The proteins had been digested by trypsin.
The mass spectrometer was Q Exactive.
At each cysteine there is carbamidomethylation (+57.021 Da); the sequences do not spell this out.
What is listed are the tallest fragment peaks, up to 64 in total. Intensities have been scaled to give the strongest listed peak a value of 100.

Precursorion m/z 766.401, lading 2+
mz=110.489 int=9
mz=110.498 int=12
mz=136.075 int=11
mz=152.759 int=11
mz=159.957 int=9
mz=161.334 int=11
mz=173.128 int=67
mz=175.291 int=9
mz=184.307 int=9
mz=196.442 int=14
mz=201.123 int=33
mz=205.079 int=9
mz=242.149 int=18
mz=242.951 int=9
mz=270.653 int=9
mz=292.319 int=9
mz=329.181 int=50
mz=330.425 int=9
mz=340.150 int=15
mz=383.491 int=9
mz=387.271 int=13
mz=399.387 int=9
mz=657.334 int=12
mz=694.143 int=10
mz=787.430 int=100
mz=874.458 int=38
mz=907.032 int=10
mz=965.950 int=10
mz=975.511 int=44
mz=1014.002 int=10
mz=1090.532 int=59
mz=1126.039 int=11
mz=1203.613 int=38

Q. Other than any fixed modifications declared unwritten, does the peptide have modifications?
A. No reportable modification.

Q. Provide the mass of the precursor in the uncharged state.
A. Evaluating 2 × (m/z − 1.00728) gives 1530.787 Da.

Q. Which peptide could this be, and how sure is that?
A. SIQLDTSPSTDVLR, probability 99%

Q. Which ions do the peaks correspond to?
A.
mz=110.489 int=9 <?>
mz=110.498 int=12 <?>
mz=136.075 int=11 <?>
mz=152.759 int=11 <?>
mz=159.957 int=9 <?>
mz=161.334 int=11 <?>
mz=173.128 int=67 <a2>
mz=175.291 int=9 <?>
mz=184.307 int=9 <?>
mz=196.442 int=14 <?>
mz=201.123 int=33 <b2>
mz=205.079 int=9 <?>
mz=242.149 int=18 <int IQ>
mz=242.951 int=9 <?>
mz=270.653 int=9 <?>
mz=292.319 int=9 <?>
mz=329.181 int=50 <b3>
mz=330.425 int=9 <?>
mz=340.150 int=15 <?>
mz=383.491 int=9 <?>
mz=387.271 int=13 <y3>
mz=399.387 int=9 <?>
mz=657.334 int=12 <y12-H2O²⁺>
mz=694.143 int=10 <?>
mz=787.430 int=100 <y7>
mz=874.458 int=38 <y8>
mz=907.032 int=10 <?>
mz=965.950 int=10 <?>
mz=975.511 int=44 <y9>
mz=1014.002 int=10 <?>
mz=1090.532 int=59 <y10>
mz=1126.039 int=11 <?>
mz=1203.613 int=38 <y11>

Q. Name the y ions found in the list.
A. y3, y7, y8, y9, y10 and y11.

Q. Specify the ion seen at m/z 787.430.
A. At m/z 787.430 the ion is y7, which denotes the last 7 residues (PSTDVLR), charge 1+.

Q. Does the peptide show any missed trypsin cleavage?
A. Missed sites: 0.

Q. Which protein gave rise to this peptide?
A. Proteasome assembly chaperone 1 (psmg1, A0A671TTW9), residues 252 to 265.